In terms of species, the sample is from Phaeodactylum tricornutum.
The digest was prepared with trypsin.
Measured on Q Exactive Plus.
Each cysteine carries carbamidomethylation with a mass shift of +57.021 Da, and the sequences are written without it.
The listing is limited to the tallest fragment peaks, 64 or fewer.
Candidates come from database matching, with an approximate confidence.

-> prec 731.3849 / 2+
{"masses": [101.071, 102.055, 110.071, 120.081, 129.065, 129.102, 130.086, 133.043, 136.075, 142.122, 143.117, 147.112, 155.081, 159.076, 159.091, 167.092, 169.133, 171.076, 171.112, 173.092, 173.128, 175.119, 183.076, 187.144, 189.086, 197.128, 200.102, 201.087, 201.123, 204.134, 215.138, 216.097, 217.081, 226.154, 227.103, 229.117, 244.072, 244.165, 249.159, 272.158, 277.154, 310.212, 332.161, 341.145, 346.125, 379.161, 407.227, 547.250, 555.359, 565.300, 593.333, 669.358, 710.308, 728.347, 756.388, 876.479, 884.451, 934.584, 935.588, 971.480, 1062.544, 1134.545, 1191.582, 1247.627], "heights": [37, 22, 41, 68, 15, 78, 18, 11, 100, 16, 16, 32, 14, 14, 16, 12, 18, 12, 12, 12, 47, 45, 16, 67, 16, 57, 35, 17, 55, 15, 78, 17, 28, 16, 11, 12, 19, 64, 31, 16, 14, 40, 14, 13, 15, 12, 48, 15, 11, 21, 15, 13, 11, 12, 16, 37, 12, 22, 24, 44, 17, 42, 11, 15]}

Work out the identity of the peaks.
| m/z | ion |
|---|---|
| 101.071 | Imm-Q |
| 129.102 | y1-H2O |
| 130.086 | y1-NH3 |
| 136.075 | Imm-Y |
| 147.112 | y1 |
| 187.144 | a2 |
| 197.128 | b2-H2O |
| 215.138 | b2 |
| 226.154 | y2-H2O |
| 244.165 | y2 |
| 310.212 | b3-H2O |
| 379.161 | internal-YSQ |
| 407.227 | y3 |
| 593.333 | y5 |
| 756.388 | y6 |
| 884.451 | y7 |
| 971.480 | y8 |
| 1134.545 | y9 |
| 1247.627 | y10 |

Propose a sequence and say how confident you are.
LTIYSQYSVYPK
Probability correct: 0.99

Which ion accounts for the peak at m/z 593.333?
At m/z 593.333 the ion is y5, which denotes the last 5 residues (SVYPK), charge 1+.

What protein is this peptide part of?
Phenylalanine--tRNA ligase beta subunit, chloroplastic (pheT, A0T0H4), residues 605 to 616.

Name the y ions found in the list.
y1, y2, y3, y5, y6, y7, y8, y9 and y10.

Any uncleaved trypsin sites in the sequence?
Count: 0.